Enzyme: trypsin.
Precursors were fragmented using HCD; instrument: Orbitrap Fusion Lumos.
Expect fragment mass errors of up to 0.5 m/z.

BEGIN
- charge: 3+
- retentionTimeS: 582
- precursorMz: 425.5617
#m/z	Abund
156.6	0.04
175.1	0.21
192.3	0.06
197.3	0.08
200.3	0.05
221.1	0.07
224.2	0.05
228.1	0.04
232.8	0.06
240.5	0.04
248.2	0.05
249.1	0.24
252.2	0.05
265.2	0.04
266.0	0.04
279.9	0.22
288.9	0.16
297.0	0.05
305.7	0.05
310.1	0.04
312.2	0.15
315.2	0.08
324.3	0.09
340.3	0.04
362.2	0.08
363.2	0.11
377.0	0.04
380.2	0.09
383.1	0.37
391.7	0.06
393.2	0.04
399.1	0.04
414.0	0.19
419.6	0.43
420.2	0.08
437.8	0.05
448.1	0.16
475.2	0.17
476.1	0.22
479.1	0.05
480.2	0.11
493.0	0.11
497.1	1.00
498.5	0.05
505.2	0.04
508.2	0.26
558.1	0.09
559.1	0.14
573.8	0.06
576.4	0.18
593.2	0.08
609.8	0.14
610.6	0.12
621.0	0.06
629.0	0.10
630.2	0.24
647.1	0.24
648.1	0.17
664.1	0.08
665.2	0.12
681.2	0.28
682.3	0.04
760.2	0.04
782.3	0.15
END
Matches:
  QHNITALNAHR: high, 99%
Mods: none | Elemental formula: C53H87N21O16 | Calculated monoisotopic mass: 1273.6640 Da | Error: -0.5 ppm | Matched intensity: 52% | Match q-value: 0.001
Fragment matches: 175.1 y1, 312.2 y2, 383.1 y3, 497.1 y4, 305.7 y5(2+), 681.2 y6, 782.3 y7, 391.7 y7(2+), 448.1 y8(2+), 505.2 y9(2+), 573.8 y10(2+), 266.0 b2, 380.2 b3, 493.0 b4, 665.2 b6, 480.2 y4-17, 475.2 b4-18, 476.1 b4-17, 324.3 b6-18(2+), 249.1 y4(2+) or b2-17, 419.6 precursor-18(3+), 682.3 y6 iso1